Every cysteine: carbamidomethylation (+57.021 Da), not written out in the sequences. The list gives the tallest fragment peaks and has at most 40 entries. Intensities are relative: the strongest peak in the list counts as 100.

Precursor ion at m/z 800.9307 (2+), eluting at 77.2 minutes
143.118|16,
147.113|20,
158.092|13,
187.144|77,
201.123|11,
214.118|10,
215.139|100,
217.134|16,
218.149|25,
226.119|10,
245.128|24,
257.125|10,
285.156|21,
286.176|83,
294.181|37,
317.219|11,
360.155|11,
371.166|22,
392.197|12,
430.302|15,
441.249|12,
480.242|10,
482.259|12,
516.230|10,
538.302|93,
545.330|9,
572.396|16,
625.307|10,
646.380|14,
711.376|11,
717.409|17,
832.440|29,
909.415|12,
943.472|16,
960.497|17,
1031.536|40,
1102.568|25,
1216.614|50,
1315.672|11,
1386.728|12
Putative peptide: TLAVNAAQDATDLVAK 99%
PTMs: none; Chemical formula: C68H117N19O25; Cleavages seen: 14 of 15; Neutral mass: 1599.847 Da; Residues the ladder does not order: T1-L2
Identified fragments: 147.113 (y1), 187.144 (a2), 201.123 (y2-NH3), 214.118 (internal VN), 215.139 (b2), 218.149 (y2), 257.125 (internal NAA), 285.156 (internal AVN), 286.176 (b3), 317.219 (y3), 430.302 (y4), 482.259 (b5-NH3), 545.330 (y5), 646.380 (y6), 717.409 (y7), 832.440 (y8), 943.472 (y9-NH3), 960.497 (y9), 1031.536 (y10), 1102.568 (y11), 1216.614 (y12), 1315.672 (y13), 1386.728 (y14)

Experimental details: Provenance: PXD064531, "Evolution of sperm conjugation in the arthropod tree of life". Recorded for this sample: organism: Cuerna striata; material: spermatostyles (pooled from several males); extract: SDS-PAGE gel slice, in-gel tryptic digest; fraction: gel slice 2. Digestion enzyme: trypsin. Data acquired on Orbitrap Fusion Lumos.